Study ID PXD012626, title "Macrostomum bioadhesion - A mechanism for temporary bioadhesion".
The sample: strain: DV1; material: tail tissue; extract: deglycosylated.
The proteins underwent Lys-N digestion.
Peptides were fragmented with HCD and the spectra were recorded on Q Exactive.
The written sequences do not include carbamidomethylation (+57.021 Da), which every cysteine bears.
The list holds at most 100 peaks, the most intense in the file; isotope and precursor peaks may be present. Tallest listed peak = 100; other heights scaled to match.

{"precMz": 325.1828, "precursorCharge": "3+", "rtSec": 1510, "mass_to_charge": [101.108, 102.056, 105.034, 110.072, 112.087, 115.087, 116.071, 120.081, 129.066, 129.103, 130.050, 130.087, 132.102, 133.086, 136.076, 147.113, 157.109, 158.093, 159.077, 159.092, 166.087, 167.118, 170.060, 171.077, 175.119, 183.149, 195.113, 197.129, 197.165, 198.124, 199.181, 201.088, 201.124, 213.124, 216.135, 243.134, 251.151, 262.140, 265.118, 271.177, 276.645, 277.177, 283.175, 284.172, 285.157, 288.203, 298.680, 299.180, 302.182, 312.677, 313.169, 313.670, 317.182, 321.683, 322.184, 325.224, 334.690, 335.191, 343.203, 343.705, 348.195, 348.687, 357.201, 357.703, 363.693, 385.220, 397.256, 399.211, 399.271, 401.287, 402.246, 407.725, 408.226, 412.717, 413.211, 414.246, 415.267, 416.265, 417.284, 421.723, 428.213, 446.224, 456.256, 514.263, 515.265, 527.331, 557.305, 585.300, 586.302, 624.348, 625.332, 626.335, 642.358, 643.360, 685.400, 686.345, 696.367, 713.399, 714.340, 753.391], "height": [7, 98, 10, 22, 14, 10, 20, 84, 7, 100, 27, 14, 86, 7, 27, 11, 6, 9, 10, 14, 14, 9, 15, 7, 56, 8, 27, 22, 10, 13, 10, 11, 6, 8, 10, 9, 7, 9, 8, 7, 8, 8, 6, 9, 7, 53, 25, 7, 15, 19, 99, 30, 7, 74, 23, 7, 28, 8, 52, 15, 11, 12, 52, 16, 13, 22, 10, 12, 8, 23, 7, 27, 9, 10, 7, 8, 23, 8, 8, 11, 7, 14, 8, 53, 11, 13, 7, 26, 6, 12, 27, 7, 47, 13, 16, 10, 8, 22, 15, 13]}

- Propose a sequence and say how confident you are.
  KERLDAEL, confident

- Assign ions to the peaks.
  101.11: a(1), 102.06: imm E, 112.09: imm R-NH3, 132.10: y(1), 243.13: y(2)-H2O, 312.68: b(5)-H2O++, 313.17: b(5)-NH3++, 313.67: b(5)-NH3++ 13C, 321.68: b(5)++, 322.18: b(5)++ 13C, 348.20: b(6)-H2O++, 348.69: b(6)-NH3++, 357.20: b(6)++, 357.70: b(6)++ 13C, 385.22: int RLD, 412.72: b(7)-H2O++, 413.21: b(7)-NH3++, 414.25: b(3), 421.72: b(7)++, 456.26: int RLDA, 514.26: int ERLD, 515.27: int ERLD 13C, 527.33: b(4), 624.35: b(5)-H2O, 625.33: b(5)-NH3, 626.34: b(5)-NH3 13C, 642.36: b(5), 643.36: b(5) 13C, 685.40: a(6), 696.37: b(6)-NH3, 713.40: b(6)